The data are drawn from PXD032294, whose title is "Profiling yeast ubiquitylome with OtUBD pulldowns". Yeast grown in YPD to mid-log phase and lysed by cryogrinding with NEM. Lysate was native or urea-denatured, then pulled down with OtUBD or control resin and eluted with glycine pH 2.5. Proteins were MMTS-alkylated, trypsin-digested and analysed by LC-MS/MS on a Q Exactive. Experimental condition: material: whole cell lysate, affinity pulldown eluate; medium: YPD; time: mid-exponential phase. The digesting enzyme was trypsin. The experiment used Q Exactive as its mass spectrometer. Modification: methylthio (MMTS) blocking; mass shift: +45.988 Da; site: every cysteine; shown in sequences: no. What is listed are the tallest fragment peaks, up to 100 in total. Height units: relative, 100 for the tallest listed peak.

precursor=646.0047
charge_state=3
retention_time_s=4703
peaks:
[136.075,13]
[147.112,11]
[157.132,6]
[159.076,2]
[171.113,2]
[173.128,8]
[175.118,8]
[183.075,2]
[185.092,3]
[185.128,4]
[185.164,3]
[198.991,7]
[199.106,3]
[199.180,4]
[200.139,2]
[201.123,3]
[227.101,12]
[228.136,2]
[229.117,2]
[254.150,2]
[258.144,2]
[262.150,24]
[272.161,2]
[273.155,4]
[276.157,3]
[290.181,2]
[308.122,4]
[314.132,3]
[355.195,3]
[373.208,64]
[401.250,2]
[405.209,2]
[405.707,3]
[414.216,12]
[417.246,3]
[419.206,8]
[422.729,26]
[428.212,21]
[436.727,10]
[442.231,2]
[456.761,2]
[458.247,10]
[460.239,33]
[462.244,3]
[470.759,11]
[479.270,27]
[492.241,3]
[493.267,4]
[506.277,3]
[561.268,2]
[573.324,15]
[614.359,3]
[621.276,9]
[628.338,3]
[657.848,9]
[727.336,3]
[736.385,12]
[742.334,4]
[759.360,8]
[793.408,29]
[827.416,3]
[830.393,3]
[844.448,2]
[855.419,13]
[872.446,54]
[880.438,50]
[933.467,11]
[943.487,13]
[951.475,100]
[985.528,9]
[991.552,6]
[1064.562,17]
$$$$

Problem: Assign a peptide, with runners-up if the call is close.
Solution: KGSKEDNLIASGYLSPEK
Certainty: 99%

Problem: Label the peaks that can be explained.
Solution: y1 147.112 | y2 276.157 | y3 373.208 | y4 460.239 | y5 573.324 | y6 736.385 | y7 793.408 | y8 880.438 | y9 951.475 | y10 1064.562 | b3 273.155 | b4 401.250 | b7 759.360 | b8 872.446 | b8++ 436.727 | b9 985.528 | b9++ 493.267 | y2-H2O 258.144 | y3-H2O 355.195 | y4-H2O 442.231 | y9-H2O 933.467 | b7-NH3 742.334 | b8-NH3 855.419 | b8-NH3++ 428.212 | a8 844.448 | int. IA-CO 157.132 | int. AS 159.076 | int. LS-CO 173.128 | int. SP 185.092 | int. IA 185.128 | int. PE-CO 199.106 | int. NL-CO 200.139 | int. LS 201.123 | int. PE 227.101 | int. NL 228.136 | int. IAS-H2O 254.150 | int. IAS 272.161 | int. SGY 308.122 | int. SPE 314.132 | Imm-Y 136.075

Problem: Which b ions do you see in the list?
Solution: b3, b4, b7, b8 and b9.

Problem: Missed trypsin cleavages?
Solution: Total missed: 2 (after K1 and K4).